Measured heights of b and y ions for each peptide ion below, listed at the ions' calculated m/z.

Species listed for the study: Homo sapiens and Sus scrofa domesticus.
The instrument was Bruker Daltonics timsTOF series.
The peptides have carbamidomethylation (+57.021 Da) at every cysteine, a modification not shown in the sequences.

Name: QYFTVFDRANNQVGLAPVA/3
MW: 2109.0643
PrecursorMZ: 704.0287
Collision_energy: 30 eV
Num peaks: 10
286.1761 68 y3
357.2133 69 y4
439.1976 53 b3
639.3137 39 b5
678.8202 66 b11(2+)
742.8495 100 b12(2+)
792.3837 81 b13(2+)
820.8944 59 b14(2+)
912.9550 54 b16(2+)
1128.5472 46 b9

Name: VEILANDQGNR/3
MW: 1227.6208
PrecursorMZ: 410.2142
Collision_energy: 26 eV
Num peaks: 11
229.1183 71 b2
295.1381 63 y5(2+)
342.2024 52 b3
346.1833 100 y3
455.2864 36 b4
474.2419 61 y4
526.3235 44 b5
589.2689 17 y5
703.3118 50 y6
774.3489 60 y7
887.4330 58 y8

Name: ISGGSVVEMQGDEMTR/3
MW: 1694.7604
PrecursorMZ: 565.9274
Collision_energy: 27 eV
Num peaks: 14
402.1983 53 b5
407.2071 62 y3
418.6820 81 y7(2+)
501.2667 57 b6
536.2497 89 y4
600.3351 65 b7
651.2767 51 y5
708.2981 100 y6
729.3777 63 b8
836.3567 42 y7
860.4182 44 b9
967.3972 55 y8
1096.4398 88 y9
1195.5082 11 y10

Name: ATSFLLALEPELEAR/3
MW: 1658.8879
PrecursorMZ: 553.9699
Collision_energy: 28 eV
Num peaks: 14
246.1561 53 y2
357.6927 55 y6(2+)
375.1987 16 y3
407.1925 26 b4
488.2827 22 y4
520.2766 17 b5
617.3253 38 y5
633.3607 14 b6
704.3978 23 b7
714.3781 100 y6
817.4818 22 b8
843.4207 24 y7
956.5048 7 y8
1027.5419 32 y9

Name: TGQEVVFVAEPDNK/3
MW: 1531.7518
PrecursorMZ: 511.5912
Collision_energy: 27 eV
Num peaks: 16
261.1557 13 y2
287.1350 44 b3
376.1827 37 y3
386.6954 88 y7(2+)
416.1776 44 b4
473.2354 100 y4
515.2460 38 b5
602.2780 44 y5
614.3144 82 b6
673.3151 80 y6
716.3594 15 y13(2+)
761.3828 30 b7
772.3835 61 y7
860.4512 18 b8
919.4520 33 y8
931.4883 21 b9

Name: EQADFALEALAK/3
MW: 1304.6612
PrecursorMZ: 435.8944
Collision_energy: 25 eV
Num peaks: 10
258.1085 21 b2
331.2340 37 y3
402.2711 57 y4
444.1725 29 b4
531.3137 100 y5
591.2409 81 b5
644.3978 79 y6
662.2780 36 b6
715.4349 28 y7
775.3621 25 b7